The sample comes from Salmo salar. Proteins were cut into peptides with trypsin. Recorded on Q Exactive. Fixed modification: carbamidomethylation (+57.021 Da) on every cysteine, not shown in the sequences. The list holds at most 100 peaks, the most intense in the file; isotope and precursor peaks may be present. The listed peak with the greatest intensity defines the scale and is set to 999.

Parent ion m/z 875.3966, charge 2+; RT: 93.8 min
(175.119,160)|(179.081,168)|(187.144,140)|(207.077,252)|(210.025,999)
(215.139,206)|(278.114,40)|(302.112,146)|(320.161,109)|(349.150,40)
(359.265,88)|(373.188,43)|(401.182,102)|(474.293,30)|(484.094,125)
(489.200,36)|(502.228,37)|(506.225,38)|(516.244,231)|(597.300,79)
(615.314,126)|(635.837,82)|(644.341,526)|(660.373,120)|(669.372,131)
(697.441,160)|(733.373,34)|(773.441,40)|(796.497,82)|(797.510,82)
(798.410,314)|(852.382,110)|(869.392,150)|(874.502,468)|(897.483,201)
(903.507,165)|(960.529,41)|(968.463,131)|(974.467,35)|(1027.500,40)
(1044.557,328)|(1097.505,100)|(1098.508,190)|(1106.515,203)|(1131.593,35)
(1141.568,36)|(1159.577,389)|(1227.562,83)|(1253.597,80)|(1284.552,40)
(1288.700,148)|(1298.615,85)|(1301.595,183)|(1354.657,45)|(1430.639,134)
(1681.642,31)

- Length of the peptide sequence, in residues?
  13 amino acid residues.

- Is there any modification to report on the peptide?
  Yes. What should be reported: carbamylation on the N-terminus.

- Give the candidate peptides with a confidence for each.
  [Carbamyl]-YIEGFEVNYECRK, 85% / another sequence or form, 15%

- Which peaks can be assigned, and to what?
  869.392 -> y6; 968.463 -> y7; 1097.505 -> y8; 1301.595 -> y10; 1430.639 -> y11; 207.077 -> b1; 320.161 -> b2; 506.225 -> b4; 179.081 -> a1

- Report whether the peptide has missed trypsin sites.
  1, on the C-terminal side of R12.

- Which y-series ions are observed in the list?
  y6, y7, y8, y10 and y11.